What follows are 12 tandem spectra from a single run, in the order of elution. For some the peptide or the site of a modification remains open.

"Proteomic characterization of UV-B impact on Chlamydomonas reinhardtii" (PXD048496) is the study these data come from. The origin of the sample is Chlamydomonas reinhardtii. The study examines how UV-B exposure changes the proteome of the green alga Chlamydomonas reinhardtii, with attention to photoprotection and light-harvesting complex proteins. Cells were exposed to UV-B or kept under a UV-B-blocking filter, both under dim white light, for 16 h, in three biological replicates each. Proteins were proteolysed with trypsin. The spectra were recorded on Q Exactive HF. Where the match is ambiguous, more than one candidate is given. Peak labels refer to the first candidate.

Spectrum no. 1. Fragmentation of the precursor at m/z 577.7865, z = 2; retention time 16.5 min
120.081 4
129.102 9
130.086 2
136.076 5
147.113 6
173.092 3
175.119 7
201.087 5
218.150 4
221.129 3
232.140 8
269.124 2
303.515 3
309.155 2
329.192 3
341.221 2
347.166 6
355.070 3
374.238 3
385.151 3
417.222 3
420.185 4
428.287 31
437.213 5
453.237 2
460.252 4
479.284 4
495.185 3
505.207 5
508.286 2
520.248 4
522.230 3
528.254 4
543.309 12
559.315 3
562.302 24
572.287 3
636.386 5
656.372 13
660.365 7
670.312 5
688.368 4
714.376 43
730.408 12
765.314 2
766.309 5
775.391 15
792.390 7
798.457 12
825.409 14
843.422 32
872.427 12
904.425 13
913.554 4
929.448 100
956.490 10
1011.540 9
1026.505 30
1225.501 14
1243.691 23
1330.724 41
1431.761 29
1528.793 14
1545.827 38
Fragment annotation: 175.119 y1 | 232.140 y2 | 559.315 y6 | 775.391 y8 | 872.427 y9 | 929.448 y10 | 309.155 int(PGGP)
Assignment: APGGPT[Formyl]SGGGRGR 35% / APGGPTS[Formyl]GGGRGR 30% / [Formyl]-APGGPTSGGGRGR 25% / other 10%
Same sequence; the site is what is uncertain.
Measured neutral mass: 1153.558 Da

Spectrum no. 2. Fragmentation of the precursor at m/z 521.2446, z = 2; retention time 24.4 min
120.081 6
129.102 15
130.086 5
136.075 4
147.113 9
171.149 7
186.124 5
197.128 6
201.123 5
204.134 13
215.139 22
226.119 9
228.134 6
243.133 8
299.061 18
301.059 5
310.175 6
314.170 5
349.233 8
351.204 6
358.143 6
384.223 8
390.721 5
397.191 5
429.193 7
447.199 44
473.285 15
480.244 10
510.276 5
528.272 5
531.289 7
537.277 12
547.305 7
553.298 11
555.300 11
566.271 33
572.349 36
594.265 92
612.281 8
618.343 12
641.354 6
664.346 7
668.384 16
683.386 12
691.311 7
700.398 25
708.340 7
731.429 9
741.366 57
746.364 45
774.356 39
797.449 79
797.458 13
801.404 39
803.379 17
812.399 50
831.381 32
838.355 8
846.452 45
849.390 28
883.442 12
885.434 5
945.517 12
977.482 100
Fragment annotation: 147.113 y1 | 204.134 y2 | 447.199 b3 | 594.265 b4 | 838.355 b6 | 129.102 y1-H2O | 130.086 y1-NH3 | 186.124 y2-H2O | 384.223 y4-CH4SO | 531.289 y5-CH4SO | 849.390 y7-NH3 | 774.356 b6-CH4SO | 831.381 b7-CH4SO | 566.271 a4 | 120.081 F immonium
Assignment: [Formyl]-FDRFPM[Oxidation]GK 85% / other 15%
Bond coverage: 4 of 7
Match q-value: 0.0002
Measured neutral mass: 1040.475 Da
Order taken from the database: F1-R3, P5-M6

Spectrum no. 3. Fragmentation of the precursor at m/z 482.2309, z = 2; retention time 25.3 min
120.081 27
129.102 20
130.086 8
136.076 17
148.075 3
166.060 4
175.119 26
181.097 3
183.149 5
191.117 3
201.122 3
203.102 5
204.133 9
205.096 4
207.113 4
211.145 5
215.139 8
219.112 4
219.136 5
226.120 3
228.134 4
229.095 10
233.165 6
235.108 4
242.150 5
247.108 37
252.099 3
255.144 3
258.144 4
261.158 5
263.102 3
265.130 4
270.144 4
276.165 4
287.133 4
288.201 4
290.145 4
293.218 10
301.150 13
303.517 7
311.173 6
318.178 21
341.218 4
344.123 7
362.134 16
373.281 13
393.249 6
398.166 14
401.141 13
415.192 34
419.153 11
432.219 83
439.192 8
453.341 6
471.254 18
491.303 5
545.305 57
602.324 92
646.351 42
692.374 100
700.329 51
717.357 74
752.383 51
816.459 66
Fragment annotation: 204.133 y2 | 318.178 y3 | 432.219 y4 | 545.305 y5 | 602.324 y6 | 717.357 y7 | 247.108 b2 | 362.134 b3 | 419.153 b4 | 129.102 y1-H2O | 130.086 y1-NH3 | 301.150 y3-NH3 | 415.192 y4-NH3 | 700.329 y7-NH3 | 229.095 b2-H2O | 344.123 b3-H2O | 401.141 b4-H2O | 148.075 a1 | 219.112 a2 | 228.134 int(LN) | 120.081 F immonium
Assignment: [Formyl]-FADGLNNGK 80% / other 20%
Measured neutral mass: 962.447 Da

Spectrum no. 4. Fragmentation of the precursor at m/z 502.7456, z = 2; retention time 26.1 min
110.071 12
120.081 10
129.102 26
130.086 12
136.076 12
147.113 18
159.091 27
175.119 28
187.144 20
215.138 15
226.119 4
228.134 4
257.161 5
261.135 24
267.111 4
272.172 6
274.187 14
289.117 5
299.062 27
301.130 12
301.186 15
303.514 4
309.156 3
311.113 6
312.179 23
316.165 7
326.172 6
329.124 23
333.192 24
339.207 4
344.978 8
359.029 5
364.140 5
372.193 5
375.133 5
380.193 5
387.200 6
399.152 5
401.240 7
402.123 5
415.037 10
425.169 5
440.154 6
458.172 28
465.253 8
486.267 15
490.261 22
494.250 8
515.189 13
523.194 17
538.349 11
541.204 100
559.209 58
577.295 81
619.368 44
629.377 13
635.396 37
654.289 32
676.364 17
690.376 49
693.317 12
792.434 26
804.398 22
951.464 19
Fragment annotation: 147.113 y1 | 333.192 y2 | 676.364 y5 | 329.124 b2 | 458.172 b3 | 559.209 b4 | 129.102 y1-H2O | 130.086 y1-NH3 | 316.165 y2-NH3 | 311.113 b2-H2O | 440.154 b3-H2O | 541.204 b4-H2O | 654.289 b5-H2O | 301.130 a2 | 110.071 H immonium | 136.076 Y immonium | 159.091 W immonium
Assignment: [Formyl]-YHETIWK 90%
Bond coverage: 5 of 6
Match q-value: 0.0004
Measured neutral mass: 1003.477 Da
Order taken from the database: Y1-H2

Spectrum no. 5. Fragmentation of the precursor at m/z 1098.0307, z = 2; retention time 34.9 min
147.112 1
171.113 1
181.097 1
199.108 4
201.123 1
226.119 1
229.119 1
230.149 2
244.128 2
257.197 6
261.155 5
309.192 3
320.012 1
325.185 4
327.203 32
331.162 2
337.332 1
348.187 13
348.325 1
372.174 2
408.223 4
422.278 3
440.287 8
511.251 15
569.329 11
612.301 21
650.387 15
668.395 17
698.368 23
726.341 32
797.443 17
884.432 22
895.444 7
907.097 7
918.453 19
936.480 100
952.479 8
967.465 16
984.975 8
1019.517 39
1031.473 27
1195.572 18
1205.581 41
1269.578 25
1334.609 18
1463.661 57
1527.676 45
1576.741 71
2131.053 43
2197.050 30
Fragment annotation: 147.112 y1 | 261.155 y2 | 348.187 y3 | 511.251 y4 | 612.301 y5 | 726.341 y6 | 936.480 y8 | 1269.578 y11 | 1527.676 y13 | 229.119 b2 | 668.395 b6 | 797.443 b7 | 244.128 y2-NH3 | 331.162 y3-NH3 | 1019.517 y9-CH4SO | 1205.581 y11-CH4SO | 1463.661 y13-CH4SO | 1576.741 y14-CH4SO | 650.387 b6-H2O | 201.123 a2 | 309.192 int(PTK-H2O) | 325.185 int(PLN) | 327.203 int(PTK) | 372.174 int(LEE) | 440.287 int(PTKL) | 569.329 int(PTKLE) | 698.368 int(PTKLEE)
Assignment: [Formyl]-TVPTKLEEGEM[Oxidation]PLNTYSNK 80% / other 20%
Measured neutral mass: 2194.047 Da

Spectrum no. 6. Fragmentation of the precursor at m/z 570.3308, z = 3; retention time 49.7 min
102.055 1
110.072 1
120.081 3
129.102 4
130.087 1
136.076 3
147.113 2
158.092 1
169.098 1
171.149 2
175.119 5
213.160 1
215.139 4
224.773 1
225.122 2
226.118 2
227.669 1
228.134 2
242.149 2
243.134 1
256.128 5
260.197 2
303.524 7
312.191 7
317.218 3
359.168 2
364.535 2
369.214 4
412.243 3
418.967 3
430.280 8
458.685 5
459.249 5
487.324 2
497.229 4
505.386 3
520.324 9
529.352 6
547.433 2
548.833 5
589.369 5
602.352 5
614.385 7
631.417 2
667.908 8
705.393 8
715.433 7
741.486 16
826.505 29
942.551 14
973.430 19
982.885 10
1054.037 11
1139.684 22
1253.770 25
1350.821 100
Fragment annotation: 175.119 y1 | 520.324 y9^2 | 1253.770 y11 | 1350.821 y12 | 243.134 b2 | 158.092 y1-NH3 | 225.122 b2-H2O | 102.055 a1 | 215.139 a2 | 213.160 int(LV) | 242.149 int(LQ) | 312.191 int(PLT) | 369.214 int(PLTG)
Assignment: ELDPLTGRPTLQLVR via the M+1 peak 75% / other 25%
Measured neutral mass: 1707.971 Da (M+1 peak)

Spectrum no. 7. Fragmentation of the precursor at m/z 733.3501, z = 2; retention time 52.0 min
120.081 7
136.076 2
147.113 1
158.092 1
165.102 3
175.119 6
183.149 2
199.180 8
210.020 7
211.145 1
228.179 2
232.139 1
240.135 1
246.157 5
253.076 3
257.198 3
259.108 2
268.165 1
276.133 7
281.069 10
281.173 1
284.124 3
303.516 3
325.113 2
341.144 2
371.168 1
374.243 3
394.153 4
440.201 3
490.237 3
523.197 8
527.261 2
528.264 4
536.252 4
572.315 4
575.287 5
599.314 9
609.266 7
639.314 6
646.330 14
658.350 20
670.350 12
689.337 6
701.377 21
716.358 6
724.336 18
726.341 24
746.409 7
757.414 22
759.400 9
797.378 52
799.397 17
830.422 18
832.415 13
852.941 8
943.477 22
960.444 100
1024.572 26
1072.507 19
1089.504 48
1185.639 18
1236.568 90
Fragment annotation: 175.119 y1 | 232.139 y2 | 701.377 y6 | 830.422 y7 | 1185.639 y10 | 281.069 b2 | 394.153 b3 | 523.197 b4 | 158.092 y1-NH3 | 528.264 y9-NH3^2 | 253.076 a2 | 724.336 precursor-H2O^2
Assignment: C[Pyro-carbamidomethyl]HLELEPC[Carbamidomethyl]VIGR 75% / other 25%
Measured neutral mass: 1464.686 Da

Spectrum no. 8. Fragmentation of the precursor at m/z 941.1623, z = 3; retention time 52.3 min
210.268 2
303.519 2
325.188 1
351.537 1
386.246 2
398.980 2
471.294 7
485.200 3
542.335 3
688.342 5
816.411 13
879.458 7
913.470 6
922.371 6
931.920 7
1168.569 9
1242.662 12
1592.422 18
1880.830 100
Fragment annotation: 471.294 y4 | 542.335 y5 | 1242.662 y12 | 688.342 b7 | 816.411 b8 | 913.470 b9 | 1168.569 b12 | 325.188 int(PVQ)
Assignment: EHGPAPVQPPSAPVNVEAQVSSVAPNIK via the M+2 peak 90%
Bond coverage: 7 of 27
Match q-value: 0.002
Measured neutral mass: 2820.465 Da (M+2 peak)
Order taken from the database: E1-V7, P10-A12, P13-V16, E17-V23, P25-K28

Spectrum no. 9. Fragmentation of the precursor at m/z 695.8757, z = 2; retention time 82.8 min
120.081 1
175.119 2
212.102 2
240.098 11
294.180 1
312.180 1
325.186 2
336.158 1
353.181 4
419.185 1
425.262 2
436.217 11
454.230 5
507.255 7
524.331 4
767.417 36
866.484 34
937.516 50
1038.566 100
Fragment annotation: 175.119 y1 | 312.180 y2 | 425.262 y3 | 524.331 y4 | 767.417 y6 | 866.484 y7 | 937.516 y8 | 1038.566 y9 | 240.098 b2 | 353.181 b3 | 454.230 b4 | 336.158 b3-NH3 | 436.217 b4-H2O | 507.255 b5-H2O | 212.102 a2 | 325.186 a3
Assignment: [Formyl]-NPLTAVNEVLHR 85% / other 15%
Bond coverage: 9 of 11
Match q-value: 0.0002
Measured neutral mass: 1389.737 Da
Order taken from the database: N1-P2, N7-E8

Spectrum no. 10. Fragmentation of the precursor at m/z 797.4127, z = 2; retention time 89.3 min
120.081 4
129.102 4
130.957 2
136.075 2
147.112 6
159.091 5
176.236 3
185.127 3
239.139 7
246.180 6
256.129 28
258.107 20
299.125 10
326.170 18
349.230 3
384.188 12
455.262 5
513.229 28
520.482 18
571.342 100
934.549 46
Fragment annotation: 147.112 y1 | 246.180 y2 | 571.342 y5 | 256.129 b3 | 384.188 b4 | 513.229 b5 | 129.102 y1-H2O | 258.107 int(QE) | 326.170 int(PDI) | 120.081 F immonium | 136.075 Y immonium
Assignment: [Formyl]-GGLQEFYTVPDIVK 40% / other 60%
Measured neutral mass: 1592.811 Da

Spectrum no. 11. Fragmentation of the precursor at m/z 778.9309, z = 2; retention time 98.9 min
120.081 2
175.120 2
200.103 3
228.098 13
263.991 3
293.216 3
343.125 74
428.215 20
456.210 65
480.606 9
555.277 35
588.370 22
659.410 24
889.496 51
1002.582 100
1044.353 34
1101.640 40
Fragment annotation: 588.370 y6 | 659.410 y7 | 889.496 y9 | 1002.582 y10 | 228.098 b3 | 343.125 b4 | 456.210 b5 | 555.277 b6 | 200.103 a3 | 428.215 a5
Assignment: [Formyl]-GAADIVLTEAGLSAIK 40% / other 60%
Measured neutral mass: 1555.847 Da

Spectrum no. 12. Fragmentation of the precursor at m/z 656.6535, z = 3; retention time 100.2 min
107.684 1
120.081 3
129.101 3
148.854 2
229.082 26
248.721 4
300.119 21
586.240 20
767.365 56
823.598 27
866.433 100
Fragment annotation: 767.365 y7 | 866.433 y8 | 229.082 b2 | 300.119 b3 | 586.240 b6 | 129.101 y1-H2O | 120.081 F immonium
Assignment: [Formyl]-EAAANTAFNAIVSAYNANK 40% / other 60%
Measured neutral mass: 1966.939 Da